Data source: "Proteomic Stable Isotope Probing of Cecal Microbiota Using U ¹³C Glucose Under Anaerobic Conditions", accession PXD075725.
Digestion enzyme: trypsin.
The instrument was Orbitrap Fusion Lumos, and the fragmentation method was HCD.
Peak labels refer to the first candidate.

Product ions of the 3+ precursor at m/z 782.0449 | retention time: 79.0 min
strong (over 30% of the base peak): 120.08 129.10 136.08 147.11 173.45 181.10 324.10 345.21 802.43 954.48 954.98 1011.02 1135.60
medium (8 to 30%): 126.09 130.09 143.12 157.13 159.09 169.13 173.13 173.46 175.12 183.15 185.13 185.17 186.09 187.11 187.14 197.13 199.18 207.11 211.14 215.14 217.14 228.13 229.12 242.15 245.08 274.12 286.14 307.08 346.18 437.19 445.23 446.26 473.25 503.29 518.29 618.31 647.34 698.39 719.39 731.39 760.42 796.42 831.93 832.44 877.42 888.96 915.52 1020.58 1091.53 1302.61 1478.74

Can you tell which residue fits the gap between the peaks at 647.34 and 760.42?
gap=113.08; residue=leucine or isoleucine (L/I); residue mass=113.08

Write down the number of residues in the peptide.
Peptide length = 19 residues.

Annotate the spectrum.
ion	m/z
y1	147.11
y4	518.29
y5	647.34
y6	760.42
y8	1020.58
y9	1135.60
y12	1478.74
y13²⁺	796.42
y14²⁺	831.93
y15²⁺	888.96
y16²⁺	954.48
y17²⁺	1011.02
b2	324.10
b3	437.19
y1-H2O	129.10
y1-NH3	130.09
int. FLLE	503.29
imm F	120.08
imm Y	136.08
y14²⁺ M+1	832.44
y16²⁺ M+1	954.98

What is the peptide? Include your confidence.
YC[Carbamidomethyl]LMNALDDIDFLLENKEK (very strong, 99%)

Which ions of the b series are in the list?
b2 and b3.

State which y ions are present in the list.
y1, y4, y5, y6, y8, y9, y12, y13, y14, y15, y16 and y17.

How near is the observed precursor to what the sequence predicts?
The calculated m/z equals 782.0448; accordingly, the error equals +0.1 ppm.